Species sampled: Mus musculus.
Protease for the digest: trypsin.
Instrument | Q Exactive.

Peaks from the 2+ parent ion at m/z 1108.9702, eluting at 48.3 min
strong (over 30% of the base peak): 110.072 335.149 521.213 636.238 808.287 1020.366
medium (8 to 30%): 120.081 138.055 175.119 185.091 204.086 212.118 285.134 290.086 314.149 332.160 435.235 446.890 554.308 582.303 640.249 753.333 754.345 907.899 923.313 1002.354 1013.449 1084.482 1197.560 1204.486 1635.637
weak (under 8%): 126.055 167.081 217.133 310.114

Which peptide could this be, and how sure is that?
FPSLHGDC[Carbamidomethyl]VALPN[Deamidated]GDDGEC[Carbamidomethyl]R (firm)

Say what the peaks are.
immonium H 110.072, immonium F 120.081, PS-H2O internal 167.081, y1 175.119, PS internal 185.091, a2 217.133, HGD internal 310.114, b3-H2O 314.149, b3 332.160, y2 335.149, PSLH internal 435.235, y4 521.213, a5 554.308, b5 582.303, y5 636.238, b7 754.345, y7 808.287, y8 923.313, y9-H2O 1002.354, b9 1013.449, y9 1020.366, b10 1084.482, b11 1197.560, y11 1204.486, y15 1635.637

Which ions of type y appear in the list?
y1, y2, y4, y5, y7, y8, y9, y11 and y15.

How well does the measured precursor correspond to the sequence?
Computed m/z 1108.9704, giving -0.2 ppm error.